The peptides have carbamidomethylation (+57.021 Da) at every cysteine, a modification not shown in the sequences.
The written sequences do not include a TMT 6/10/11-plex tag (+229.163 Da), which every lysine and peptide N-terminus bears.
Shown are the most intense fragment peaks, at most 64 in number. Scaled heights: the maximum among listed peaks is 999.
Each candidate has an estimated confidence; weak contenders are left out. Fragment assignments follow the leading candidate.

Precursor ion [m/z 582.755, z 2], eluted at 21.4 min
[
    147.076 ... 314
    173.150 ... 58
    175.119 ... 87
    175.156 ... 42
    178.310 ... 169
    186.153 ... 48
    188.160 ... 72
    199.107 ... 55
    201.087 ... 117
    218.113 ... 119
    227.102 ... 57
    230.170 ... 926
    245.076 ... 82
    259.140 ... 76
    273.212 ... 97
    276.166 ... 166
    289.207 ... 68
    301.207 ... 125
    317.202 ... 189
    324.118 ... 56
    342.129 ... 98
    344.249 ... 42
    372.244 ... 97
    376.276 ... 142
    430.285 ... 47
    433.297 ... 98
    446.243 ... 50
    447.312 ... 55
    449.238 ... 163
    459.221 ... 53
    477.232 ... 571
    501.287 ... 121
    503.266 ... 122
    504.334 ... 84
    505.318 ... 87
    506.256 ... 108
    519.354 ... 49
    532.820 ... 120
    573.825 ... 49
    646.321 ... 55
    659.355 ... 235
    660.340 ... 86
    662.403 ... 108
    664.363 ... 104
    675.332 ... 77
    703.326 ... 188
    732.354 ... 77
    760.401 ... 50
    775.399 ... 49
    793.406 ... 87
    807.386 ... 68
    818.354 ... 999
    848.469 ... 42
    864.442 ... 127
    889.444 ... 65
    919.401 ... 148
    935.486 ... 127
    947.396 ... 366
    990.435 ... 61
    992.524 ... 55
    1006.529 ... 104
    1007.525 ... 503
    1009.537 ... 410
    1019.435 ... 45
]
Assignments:
  147.08 y1
  201.09 y2-NH3
  218.11 y2
  230.17 intact tag
  289.21 a1
  317.20 b1
  324.12 int PED-H2O
  342.13 int PED
  449.24 a2
  459.22 b2-H2O
  477.23 b2
  675.33 a4
  703.33 b4
  818.35 b5
  919.40 a6
  947.40 b6
First choice: SCPEDEAQ - 99%
Modifications: only the fixed ones
Molecular formula: C43[13C]4H74N11[15N]O20S
Monoisotopic mass: 1163.4968 Da
Source protein: Chromobox protein homolog 3 (Cbx3, P23198)
Location: 176-183
Species: Mus musculus
Termini: one end was not made by the enzyme
Order taken from the database: P3-E4

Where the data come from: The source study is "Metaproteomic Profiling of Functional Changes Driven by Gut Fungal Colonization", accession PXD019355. The biological material was derived from Mus musculus. Sample details: material: jejunal tissue. The digest was prepared with trypsin. The spectra come from Orbitrap Fusion Lumos, and fragmentation was by HCD.